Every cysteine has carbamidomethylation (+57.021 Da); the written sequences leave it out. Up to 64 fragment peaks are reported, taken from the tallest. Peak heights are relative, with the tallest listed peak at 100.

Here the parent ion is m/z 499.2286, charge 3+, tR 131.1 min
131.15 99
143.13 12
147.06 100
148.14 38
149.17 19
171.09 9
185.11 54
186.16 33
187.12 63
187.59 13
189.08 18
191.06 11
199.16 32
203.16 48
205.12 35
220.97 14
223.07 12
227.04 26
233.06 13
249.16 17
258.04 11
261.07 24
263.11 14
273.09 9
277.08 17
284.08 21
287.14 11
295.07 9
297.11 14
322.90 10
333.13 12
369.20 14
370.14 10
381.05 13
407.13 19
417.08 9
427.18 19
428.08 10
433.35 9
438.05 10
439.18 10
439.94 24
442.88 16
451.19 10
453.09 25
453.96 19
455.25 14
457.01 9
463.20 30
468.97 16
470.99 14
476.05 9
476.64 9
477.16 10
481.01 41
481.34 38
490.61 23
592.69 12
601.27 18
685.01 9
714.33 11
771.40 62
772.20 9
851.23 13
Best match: MEGSGSLGLEESGSR
Certainty: low
Observed mass: 1494.664 Da
Fragment assignments: 233.06 a2, 261.07 b2, 481.01 b10++

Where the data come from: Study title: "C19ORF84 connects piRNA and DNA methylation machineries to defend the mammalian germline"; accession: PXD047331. Taxon: Mus musculus. Cleaved with trypsin. Instrument = Orbitrap Fusion Lumos; fragmentation = HCD. Fragment tolerance: 0.5 m/z.